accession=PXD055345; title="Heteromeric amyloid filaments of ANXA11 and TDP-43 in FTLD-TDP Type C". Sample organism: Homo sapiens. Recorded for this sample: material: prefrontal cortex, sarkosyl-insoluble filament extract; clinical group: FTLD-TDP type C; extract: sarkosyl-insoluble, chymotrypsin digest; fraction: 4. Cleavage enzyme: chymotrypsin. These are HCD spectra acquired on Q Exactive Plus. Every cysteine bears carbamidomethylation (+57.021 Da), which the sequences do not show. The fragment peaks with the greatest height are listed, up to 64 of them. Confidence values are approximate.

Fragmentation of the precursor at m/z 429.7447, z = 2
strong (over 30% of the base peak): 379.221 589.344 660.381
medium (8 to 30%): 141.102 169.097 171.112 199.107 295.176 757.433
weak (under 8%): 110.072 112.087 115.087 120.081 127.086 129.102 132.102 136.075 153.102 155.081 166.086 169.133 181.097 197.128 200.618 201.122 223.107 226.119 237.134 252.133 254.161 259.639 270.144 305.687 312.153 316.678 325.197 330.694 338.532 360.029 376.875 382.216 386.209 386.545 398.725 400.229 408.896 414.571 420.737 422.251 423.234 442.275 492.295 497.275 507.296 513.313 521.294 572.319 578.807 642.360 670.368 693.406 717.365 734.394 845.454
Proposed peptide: TPAPRIGF (secure, 99%)
Modifications: none | Formula: C40H63N11O10 | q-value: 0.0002 | From protein: Fibronectin (FN1, P02751) | Protein's organism: Homo sapiens | Neutral mass: 857.475 Da
Fragment matches:
y1	166.086
y2	223.107
y4	492.295
y5	589.344
y5++	295.176
y6	660.381
y6++	330.694
y7	757.433
y7++	379.221
b2	199.107
b3	270.144
b7	693.406
y5-NH3	572.319
b2-H2O	181.097
b3-H2O	252.133
a2	171.112
precursor-H2O++	420.737
internal PA-CO	141.102
internal PA	169.097
internal PR	254.161
internal APR	325.197
internal PAPR	422.251
R-NH3 immonium	112.087
F immonium	120.081